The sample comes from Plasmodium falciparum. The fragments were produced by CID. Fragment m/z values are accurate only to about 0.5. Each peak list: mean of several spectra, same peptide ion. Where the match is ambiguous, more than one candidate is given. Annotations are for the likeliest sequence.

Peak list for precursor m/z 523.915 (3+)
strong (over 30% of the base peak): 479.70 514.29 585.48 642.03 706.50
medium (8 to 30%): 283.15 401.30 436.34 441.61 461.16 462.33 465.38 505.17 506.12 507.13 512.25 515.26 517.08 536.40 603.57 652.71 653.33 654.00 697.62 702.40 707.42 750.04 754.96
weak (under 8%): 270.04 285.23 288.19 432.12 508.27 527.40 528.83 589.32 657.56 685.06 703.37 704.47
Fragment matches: 270.04 -> b3-H2O+; 401.30 -> b4+; 436.34 -> y8-H3PO4++; 441.61 -> y7++; 461.16 -> y3+; 479.70 -> y9-H3PO4++; 514.29 -> b5+; 528.83 -> y9++; 536.40 -> y10-H3PO4++; 585.48 -> y10++; 642.03 -> y11++; 657.56 -> y12-H3PO4++; 706.50 -> y12++; 750.04 -> y13++
Possible peptides:
#1 ASEIISSVAHNFS(+79.97)K: 0.55
#2 ASEIISS(+79.97)VAHNFSK: 0.25
#3 ASEIIS(+79.97)SVAHNFSK: 0.15
Localization is not certain.